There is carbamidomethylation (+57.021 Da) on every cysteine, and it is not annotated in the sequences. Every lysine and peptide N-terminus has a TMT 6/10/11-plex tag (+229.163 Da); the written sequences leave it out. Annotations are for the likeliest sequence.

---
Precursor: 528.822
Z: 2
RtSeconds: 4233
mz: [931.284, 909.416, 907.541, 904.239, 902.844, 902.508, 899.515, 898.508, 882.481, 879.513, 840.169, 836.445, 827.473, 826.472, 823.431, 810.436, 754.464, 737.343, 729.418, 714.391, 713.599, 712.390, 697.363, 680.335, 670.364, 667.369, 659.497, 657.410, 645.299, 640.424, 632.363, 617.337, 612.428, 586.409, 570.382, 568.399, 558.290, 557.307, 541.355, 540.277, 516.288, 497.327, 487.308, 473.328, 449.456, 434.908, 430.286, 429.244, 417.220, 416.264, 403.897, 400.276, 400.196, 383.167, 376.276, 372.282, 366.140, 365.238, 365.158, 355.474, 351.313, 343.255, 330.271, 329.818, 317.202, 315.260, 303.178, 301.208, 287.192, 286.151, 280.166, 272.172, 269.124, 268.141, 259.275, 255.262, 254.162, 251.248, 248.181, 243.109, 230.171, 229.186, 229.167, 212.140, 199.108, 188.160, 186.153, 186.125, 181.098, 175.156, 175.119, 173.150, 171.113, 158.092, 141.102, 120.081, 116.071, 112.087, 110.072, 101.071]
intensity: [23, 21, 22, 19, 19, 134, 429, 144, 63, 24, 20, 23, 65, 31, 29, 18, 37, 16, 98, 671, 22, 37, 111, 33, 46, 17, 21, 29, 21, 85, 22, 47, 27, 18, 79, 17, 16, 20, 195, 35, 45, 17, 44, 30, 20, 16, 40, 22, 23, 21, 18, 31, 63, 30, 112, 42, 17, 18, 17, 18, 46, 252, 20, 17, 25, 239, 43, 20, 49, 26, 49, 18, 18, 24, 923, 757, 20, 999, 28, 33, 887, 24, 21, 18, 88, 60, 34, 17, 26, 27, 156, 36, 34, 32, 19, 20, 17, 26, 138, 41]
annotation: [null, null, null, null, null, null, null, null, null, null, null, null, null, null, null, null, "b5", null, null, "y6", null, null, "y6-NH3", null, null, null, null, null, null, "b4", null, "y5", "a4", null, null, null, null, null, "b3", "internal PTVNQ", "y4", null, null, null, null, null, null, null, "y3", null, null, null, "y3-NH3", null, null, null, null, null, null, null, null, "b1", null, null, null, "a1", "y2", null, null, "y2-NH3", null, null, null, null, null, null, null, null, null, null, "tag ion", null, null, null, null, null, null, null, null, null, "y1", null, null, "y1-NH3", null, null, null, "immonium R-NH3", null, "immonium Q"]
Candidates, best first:
1) LPTVNQR (confidence 0.99)
Modifications: only the fixed ones | Calculated mass: 1055.6290 Da | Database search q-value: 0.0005 | Protein: Mitochondrial import receptor subunit TOM20 (MGAL_10B072711, A0A8B6EPX9) | Protein positions: 130-136 | Stretches of unproven order: none

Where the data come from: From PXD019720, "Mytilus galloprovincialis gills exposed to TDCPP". In terms of species, the sample is from Mytilus galloprovincialis. Mediterranean mussels were exposed for 7 and 28 days to seawater (control), an acetone solvent control, or 10 µg/L of the flame retardant TDCPP, and their gill proteomes were compared. Gill protein pools from the six treatments were labelled with TMT 6-plex, with one pool per treatment in each of three multiplexed experiments. Each experiment was split into eight high-pH reversed-phase fractions. Experimental condition: run type: fraction series; material: gills; mixed conditions: control, solvent control (acetone) and TDCPP 10 µg/L at 7 and 28 days; extract: high pH reversed-phase peptide fraction; fraction: fraction 6. The protease used was trypsin. Tandem mass spectra were obtained on LTQ Orbitrap Elite.